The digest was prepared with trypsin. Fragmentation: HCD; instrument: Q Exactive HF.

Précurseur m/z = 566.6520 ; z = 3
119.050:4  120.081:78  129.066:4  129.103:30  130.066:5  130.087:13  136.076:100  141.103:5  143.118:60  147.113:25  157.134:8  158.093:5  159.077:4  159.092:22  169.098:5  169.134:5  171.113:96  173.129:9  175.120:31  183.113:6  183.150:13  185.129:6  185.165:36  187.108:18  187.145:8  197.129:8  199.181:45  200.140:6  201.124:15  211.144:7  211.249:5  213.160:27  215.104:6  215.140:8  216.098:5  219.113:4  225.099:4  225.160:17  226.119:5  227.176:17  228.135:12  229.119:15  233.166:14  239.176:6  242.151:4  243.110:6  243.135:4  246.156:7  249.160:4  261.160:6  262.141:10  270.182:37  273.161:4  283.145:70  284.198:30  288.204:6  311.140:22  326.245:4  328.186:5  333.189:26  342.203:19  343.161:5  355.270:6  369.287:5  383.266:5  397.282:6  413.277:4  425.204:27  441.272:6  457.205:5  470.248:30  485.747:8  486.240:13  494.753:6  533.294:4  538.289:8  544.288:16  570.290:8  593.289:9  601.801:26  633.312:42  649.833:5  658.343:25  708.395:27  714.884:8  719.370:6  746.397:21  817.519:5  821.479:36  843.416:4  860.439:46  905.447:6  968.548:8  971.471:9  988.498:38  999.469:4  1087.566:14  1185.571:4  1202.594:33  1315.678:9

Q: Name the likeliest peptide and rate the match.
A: VAVLIDVQNLYHSAR, 0.99

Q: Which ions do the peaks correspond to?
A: y1 at 175.120; y2 at 246.156; y3 at 333.189; y4 at 470.248; y5 at 633.312; y6 at 746.397; y7 at 860.439; y8 at 988.498; y8++ at 494.753; y9 at 1087.566; y9++ at 544.288; y10 at 1202.594; y10++ at 601.801; y11 at 1315.678; y11++ at 658.343; y12++ at 714.884; b2 at 171.113; b3 at 270.182; b4 at 383.266; y1-NH3 at 158.093; y7-NH3 at 843.416; y8-NH3 at 971.471; y8-H2O++ at 485.747; y8-NH3++ at 486.240; y10-NH3 at 1185.571; y10-NH3++ at 593.289; y11-NH3++ at 649.833; b8-NH3 at 821.479; a2 at 143.118; a4 at 355.270; int SA at 159.077; int VL-CO at 185.165; int DV-CO at 187.108; int LI-CO at 199.181; int VQ-CO at 200.140; int ID-CO at 201.124; int VL at 213.160; int DV at 215.104; int HS at 225.099; int LI at 227.176; int VQ at 228.135; int ID at 229.119; int QN at 243.110; int AVL at 284.198; int VLI at 326.245; int IDV at 328.186; int LID at 342.203; int DVQ at 343.161; int AVLI at 397.282; int VLID at 441.272; int DVQN at 457.205; immonium Y at 136.076

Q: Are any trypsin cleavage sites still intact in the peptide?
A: Missed sites: 0.

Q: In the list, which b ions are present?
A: b2, b3 and b4.

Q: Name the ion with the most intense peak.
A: The peak at m/z 136.076 is assigned to immonium Y, which represents the immonium ion of tyrosine.

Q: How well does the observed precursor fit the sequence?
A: Theoretical m/z = 566.6493, thus error = +4.8 ppm.